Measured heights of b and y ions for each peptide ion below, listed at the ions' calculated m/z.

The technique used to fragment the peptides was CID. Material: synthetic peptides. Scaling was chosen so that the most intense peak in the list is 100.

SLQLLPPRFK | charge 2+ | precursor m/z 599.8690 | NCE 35
201.12 1 b2
329.18 10 b3
442.27 19 b4
499.81 10 y8(2+)
547.34 2 y4
555.35 21 b5
556.35 6 y9(2+)
644.39 100 y5
757.47 14 y6
870.56 8 y7

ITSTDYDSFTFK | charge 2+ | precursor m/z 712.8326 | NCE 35
215.14 9 b2
294.18 3 y2
395.23 7 y3
403.22 1 b4
518.25 15 b5
542.30 8 y4
605.77 13 y10(2+)
629.33 13 y5
656.29 13 y11(2+)
681.31 6 b6
744.36 21 y6
796.34 5 b7
883.37 1 b8
907.42 32 y7
1022.45 26 y8
1030.44 4 b9
1123.49 20 y9
1131.48 2 b10
1210.53 100 y10
1278.55 1 b11
1311.57 10 y11

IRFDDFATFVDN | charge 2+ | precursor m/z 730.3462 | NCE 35
248.09 28 y2
270.19 2 b2
347.16 20 y3
397.70 7 b6(2+)
417.26 1 b3
433.21 3 b7(2+)
483.74 4 b8(2+)
494.22 46 y4
532.29 7 b4
557.27 27 b9(2+)
595.27 50 y5
606.81 69 b10(2+)
647.31 28 b5
664.32 84 b11(2+)
666.31 31 y6
673.80 17 y11(2+)
794.38 29 b6
813.38 17 y7
865.42 66 b7
928.40 5 y8
966.47 98 b8
1043.43 3 y9
1113.54 79 b9
1190.50 7 y10
1212.60 100 b10
1327.63 21 b11